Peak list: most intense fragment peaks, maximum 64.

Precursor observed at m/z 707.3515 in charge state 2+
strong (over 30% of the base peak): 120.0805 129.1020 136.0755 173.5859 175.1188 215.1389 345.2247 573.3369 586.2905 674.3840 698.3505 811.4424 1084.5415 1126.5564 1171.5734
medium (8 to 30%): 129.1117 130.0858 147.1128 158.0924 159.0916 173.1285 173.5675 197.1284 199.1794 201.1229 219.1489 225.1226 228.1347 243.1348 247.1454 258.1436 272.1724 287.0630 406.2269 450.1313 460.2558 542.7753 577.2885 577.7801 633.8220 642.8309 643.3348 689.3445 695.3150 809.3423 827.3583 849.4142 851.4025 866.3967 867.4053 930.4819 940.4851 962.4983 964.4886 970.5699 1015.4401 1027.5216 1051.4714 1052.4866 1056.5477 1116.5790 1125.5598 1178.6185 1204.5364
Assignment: ELSGSEHTIDGIR [high, 99%]
Molecular formula: C58H96N18O23 | Calculated mass: 1412.6896 Da | Error: -0.8 ppm | Intensity explained: 60% | Neutral mass: 1412.688 Da | Peptide ends: one end was not made by the enzyme | Order taken from the database: G11-I12
Peak identities: {"y1": 175.1188, "y3": 345.2247, "y4": 460.2558, "y5": 573.3369, "y6": 674.3840, "y7": 811.4424, "y7(2+)": 406.2269, "y8": 940.4851, "y9": 1027.5216, "y10": 1084.5415, "y10(2+)": 542.7753, "y11": 1171.5734, "y11(2+)": 586.2905, "y12(2+)": 642.8309, "b2": 243.1348, "y1-NH3": 158.0924, "y11-H2O(2+)": 577.2885, "y11-NH3(2+)": 577.7801, "y12-H2O(2+)": 633.8220, "b2-H2O": 225.1226, "b10-H2O": 1051.4714, "a2": 215.1389, "prec-H2O(2+)": 698.3505, "int. LS-CO": 173.1285, "int. LS": 201.1229, "int. LSG": 258.1436, "y12(2+) 13C": 643.3348}

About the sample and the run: The sample was obtained from Mus musculus. The sample: material: lacrimal gland; strain: BALB/c; health: healthy control; time: 38 weeks of age; extract: urea lysate, S-Trap tryptic digest. Enzyme used for proteolysis: trypsin. Spectra were acquired by HCD fragmentation; the instrument was Orbitrap Fusion ETD.